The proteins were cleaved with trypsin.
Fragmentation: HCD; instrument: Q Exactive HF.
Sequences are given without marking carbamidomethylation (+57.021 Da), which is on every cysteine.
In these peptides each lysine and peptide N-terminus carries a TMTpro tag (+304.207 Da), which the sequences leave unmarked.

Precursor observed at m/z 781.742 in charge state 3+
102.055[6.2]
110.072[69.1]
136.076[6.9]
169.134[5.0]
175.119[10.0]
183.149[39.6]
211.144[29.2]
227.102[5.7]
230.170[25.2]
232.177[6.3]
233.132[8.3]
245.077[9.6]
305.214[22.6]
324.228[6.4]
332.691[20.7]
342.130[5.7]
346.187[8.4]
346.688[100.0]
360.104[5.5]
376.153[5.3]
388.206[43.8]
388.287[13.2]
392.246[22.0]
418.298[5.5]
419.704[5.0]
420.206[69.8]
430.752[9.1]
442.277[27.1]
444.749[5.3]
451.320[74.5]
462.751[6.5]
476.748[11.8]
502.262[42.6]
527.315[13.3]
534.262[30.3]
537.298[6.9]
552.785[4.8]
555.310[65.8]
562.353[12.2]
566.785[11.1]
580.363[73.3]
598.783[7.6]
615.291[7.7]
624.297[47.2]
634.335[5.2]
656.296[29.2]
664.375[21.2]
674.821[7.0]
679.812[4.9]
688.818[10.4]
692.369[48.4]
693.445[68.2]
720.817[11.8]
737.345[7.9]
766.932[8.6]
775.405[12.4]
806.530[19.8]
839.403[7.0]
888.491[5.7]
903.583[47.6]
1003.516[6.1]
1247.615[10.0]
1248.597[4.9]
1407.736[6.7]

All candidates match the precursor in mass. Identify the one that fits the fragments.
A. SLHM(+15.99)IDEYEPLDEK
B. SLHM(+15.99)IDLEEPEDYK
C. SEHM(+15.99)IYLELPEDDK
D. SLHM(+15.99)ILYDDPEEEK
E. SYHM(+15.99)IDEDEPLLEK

(E)
The matched b and y ions number 3 for A, 2 for B, 2 for C, 3 for D and 16 for E.

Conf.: confident, 99%
Peak identities: 451.32 -> y1, 580.36 -> y2, 693.45 -> y3, 806.53 -> y4, 903.58 -> y5, 392.25 -> b1, 555.31 -> b2, 692.37 -> b3, 346.69 -> b3^2, 839.40 -> b4, 420.21 -> b4^2, 476.75 -> b5^2, 534.26 -> b6^2, 598.78 -> b7^2, 656.30 -> b8^2, 720.82 -> b9^2, 562.35 -> y2-18, 537.30 -> b2-18, 775.41 -> b4-64, 888.49 -> b5-64, 1003.52 -> b6-64, 527.32 -> a2, 664.38 -> a3, 183.15 -> int. PL-28, 211.14 -> int. PL, 227.10 -> int. EP, 245.08 -> int. DE, 324.23 -> int. PLL, 342.13 -> int. DEP, 360.10 -> int. DED, 376.15 -> int. M(+15.99)ID, 102.06 -> immonium E, 110.07 -> immonium H, 136.08 -> immonium Y, 305.21 -> tag ion